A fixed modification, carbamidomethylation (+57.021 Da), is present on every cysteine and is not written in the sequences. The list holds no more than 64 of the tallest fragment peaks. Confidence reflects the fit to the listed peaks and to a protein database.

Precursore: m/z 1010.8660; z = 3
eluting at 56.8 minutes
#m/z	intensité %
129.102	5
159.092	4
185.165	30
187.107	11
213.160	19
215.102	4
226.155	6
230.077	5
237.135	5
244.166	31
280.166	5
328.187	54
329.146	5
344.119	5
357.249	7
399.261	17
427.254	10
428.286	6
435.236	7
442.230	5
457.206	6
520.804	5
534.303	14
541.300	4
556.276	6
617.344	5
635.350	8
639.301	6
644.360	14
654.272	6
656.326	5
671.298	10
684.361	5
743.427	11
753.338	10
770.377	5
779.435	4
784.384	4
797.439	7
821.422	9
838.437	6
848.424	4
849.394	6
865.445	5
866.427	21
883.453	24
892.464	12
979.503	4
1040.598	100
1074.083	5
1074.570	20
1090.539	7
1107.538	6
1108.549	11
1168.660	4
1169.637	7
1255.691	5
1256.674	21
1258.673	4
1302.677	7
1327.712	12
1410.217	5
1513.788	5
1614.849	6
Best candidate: VLDVNDNIPSIHVTWASQ(deam)PSLVSEALPK
Estimated probability: 99%
Lower-ranked matches: none
Formula: C136H216N34O44
Theoretical neutral mass: 3029.5710 Da
Bonds covered: 17 of 27
Organism: Homo sapiens
Residues the ladder does not order: V1-L2, N7-I8, P9-V13, P19-L21, S23-E24, P27-K28
Peak assignments:
- 129.102: y(1)-H2O
- 159.092: immonium W
- 185.165: a(2)
- 187.107: internal VS
- 213.160: b(2)
- 215.102: internal DV
- 226.155: y(2)-H2O
- 230.077: internal ND
- 237.135: internal HV
- 244.166: y(2)
- 328.187: b(3)
- 329.146: internal DVN
- 344.119: internal NDN
- 357.249: y(3)
- 399.261: a(4)
- 427.254: b(4)
- 428.286: y(4)
- 435.236: internal PSIH
- 442.230: internal LDVN
- 457.206: internal NDNI
- 520.804: y(10)++
- 534.303: internal PSIHV
- 541.300: b(5)
- 635.350: internal PSIHVT
- 639.301: b(6)-NH3
- 644.360: y(6)
- 656.326: b(6)
- 743.427: y(7)
- 753.338: b(7)-NH3
- 865.445: b(8)-H2O
- 866.427: b(8)-NH3
- 883.453: b(8)
- 1040.598: y(10)
- 1074.570: y(20)++
- 1169.637: y(11)
- 1256.674: y(12)
- 1302.677: y(24)++
- 1327.712: y(13)
- 1513.788: y(14)
- 1614.849: y(15)

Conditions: The specimen is from Homo sapiens. Enzyme: trypsin. Tandem mass spectra were obtained by HCD.